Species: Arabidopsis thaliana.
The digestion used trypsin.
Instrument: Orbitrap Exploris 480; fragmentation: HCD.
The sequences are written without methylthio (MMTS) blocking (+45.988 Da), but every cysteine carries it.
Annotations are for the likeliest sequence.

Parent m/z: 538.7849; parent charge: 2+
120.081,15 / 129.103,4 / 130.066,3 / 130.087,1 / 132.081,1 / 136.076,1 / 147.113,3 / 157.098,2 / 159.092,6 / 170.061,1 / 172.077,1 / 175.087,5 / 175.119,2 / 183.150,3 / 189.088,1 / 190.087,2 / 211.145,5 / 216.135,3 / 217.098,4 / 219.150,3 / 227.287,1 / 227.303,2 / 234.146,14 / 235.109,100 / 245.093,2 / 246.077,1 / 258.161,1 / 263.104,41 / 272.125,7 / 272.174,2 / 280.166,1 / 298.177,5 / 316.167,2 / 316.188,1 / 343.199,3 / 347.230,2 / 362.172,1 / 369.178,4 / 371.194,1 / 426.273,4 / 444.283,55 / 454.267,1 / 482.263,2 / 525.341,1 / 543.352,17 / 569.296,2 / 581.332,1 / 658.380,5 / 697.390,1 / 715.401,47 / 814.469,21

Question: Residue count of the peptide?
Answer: Length: 10 residues.

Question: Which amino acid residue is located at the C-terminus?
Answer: K, that is, lysine.

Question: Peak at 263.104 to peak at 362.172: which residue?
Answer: Taking the difference yields 99.068, in agreement with valine (V), residue mass 99.068.

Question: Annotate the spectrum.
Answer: 147.113 -> y1; 234.146 -> y2; 347.230 -> y3; 444.283 -> y4; 543.352 -> y5; 658.380 -> y6; 715.401 -> y7; 814.469 -> y8; 263.104 -> b2; 362.172 -> b3; 129.103 -> y1-18; 130.087 -> y1-17; 216.135 -> y2-18; 426.273 -> y4-18; 525.341 -> y5-18; 697.390 -> y7-18; 245.093 -> b2-18; 235.109 -> a2; 157.098 -> int(VG); 183.150 -> int(PL-28); 211.145 -> int(PL); 272.125 -> int(VGD); 280.166 -> int(PLS-18); 298.177 -> int(PLS); 369.178 -> int(GDVP); 371.194 -> int(VGDV); 120.081 -> imm F

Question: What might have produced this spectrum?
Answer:
1. DFVGDVPLSK: 99%

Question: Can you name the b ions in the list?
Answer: b2 and b3.

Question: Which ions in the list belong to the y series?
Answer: y1, y2, y3, y4, y5, y6, y7 and y8.

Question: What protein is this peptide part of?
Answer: Mitochondrial uncoupling protein 1 (PUMP1, O81845), residues 107 to 116.